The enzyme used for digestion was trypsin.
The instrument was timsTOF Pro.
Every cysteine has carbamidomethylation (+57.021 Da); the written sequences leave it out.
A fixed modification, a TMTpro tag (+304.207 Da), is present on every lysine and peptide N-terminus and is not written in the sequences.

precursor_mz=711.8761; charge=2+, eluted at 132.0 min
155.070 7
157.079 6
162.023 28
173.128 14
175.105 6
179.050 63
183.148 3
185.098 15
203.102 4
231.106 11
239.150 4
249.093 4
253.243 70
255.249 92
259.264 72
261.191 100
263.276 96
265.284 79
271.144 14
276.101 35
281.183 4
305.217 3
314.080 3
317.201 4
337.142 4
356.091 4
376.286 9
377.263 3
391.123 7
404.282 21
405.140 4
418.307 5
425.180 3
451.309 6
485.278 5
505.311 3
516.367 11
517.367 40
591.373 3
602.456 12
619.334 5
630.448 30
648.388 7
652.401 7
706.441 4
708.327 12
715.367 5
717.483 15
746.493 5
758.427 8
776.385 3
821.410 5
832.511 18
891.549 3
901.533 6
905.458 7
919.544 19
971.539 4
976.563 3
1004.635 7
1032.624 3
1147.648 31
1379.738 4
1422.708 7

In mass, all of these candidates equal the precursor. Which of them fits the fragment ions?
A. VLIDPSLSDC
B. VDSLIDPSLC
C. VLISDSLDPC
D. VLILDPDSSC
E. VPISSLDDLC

C

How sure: 0.99
Interpreted peaks: 179.050 [y1]; 276.101 [y2]; 376.286 [a1]; 391.123 [y3]; 404.282 [b1]; 517.367 [b2]; 602.456 [a3]; 630.448 [b3]; 717.483 [b4]; 832.511 [b5]; 891.549 [a6]; 901.533 [b6-H2O]; 919.544 [b6]; 1004.635 [a7]; 1032.624 [b7]; 1147.648 [b8]